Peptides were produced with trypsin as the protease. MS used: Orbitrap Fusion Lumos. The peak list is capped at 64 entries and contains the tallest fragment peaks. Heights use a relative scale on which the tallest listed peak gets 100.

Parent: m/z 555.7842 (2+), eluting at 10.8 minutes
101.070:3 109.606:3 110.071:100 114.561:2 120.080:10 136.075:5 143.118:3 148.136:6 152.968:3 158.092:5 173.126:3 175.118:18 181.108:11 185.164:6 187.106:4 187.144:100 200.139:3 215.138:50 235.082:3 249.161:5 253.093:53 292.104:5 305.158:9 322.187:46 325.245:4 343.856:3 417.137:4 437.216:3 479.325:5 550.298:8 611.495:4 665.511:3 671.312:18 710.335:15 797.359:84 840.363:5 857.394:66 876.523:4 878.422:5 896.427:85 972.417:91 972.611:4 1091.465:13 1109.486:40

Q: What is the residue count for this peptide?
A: Residue count: 9.

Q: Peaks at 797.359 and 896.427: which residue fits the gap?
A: Taking the difference yields 99.068, in agreement with valine (V), residue mass 99.068.

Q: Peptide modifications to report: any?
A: Yes, it bears carbamidomethylation on C5.

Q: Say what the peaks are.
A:
y1 +R 175.12
y2 +F 322.19
y3 +D 437.22
y4 +I 550.30
y6 +SC[+57.0215] 797.36
y7 +V 896.43
b2 +TL 215.14
y1-NH3 158.09
y2-NH3 305.16
y7-H2O 878.42
a2 187.14
int. VS 187.11
Imm-F 120.08

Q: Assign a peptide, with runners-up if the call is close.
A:
#1 TLVSC[+57.0215]IDFR	0.99

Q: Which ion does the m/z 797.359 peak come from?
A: m/z 797.359 is labelled y6, which refers to the last 6 residues (SCIDFR), charge 1+.

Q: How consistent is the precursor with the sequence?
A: m/z calculated: 555.7842. Resulting error: -0.1 ppm.

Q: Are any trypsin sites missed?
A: No missed cleavages.

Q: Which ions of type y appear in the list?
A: y1, y2, y3, y4, y6 and y7.